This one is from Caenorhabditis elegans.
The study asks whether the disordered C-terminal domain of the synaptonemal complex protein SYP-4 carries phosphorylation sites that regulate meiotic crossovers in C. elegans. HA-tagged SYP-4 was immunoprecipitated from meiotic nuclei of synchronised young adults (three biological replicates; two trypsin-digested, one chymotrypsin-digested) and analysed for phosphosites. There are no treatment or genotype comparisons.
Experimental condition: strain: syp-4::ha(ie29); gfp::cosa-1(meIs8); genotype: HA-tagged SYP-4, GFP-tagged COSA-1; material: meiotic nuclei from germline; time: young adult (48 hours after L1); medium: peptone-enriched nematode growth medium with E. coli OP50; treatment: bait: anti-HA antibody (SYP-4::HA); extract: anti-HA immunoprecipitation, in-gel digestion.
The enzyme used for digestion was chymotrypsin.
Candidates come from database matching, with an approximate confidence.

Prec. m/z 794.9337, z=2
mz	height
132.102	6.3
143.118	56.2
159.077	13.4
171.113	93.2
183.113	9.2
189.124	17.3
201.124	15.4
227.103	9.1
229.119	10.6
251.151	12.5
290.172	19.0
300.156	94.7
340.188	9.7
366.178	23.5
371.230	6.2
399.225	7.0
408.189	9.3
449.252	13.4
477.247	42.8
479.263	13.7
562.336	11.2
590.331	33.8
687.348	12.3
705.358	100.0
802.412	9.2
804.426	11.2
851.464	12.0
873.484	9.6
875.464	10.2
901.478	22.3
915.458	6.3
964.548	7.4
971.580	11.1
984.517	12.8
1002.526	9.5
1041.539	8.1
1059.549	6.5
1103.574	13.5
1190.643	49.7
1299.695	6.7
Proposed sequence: AVEVPEIHIDPVTGL
Confidence: confident, 99%
Molecular formula: C72H117N17O23; Theoretical neutral mass: 1587.8508 Da; Mass error: +1.3 ppm; Matched intensity: 82%; Protein's organism: Caenorhabditis elegans; Observed mass: 1587.853 Da; Order not shown by the fragments: A1-V2, P5-E6, I9-D10, P11-V12
Fragment ions: 132.102 [y1], 143.118 [a2], 159.077 [internal-TG], 171.113 [b2], 183.113 [internal-VT-H2O], 189.124 [y2], 201.124 [internal-VT], 227.103 [internal-PE], 229.119 [internal-VE], 251.151 [internal-IH], 290.172 [y3], 300.156 [b3], 340.188 [internal-PEI], 366.178 [internal-HID], 371.230 [y4-H2O], 399.225 [b4], 477.247 [internal-PEIH], 479.263 [internal-IHID], 590.331 [internal-PEIHI], 705.358 [internal-PEIHID], 851.464 [y8], 875.464 [b8], 964.548 [y9], 1103.574 [b10], 1190.643 [y11], 1299.695 [b12]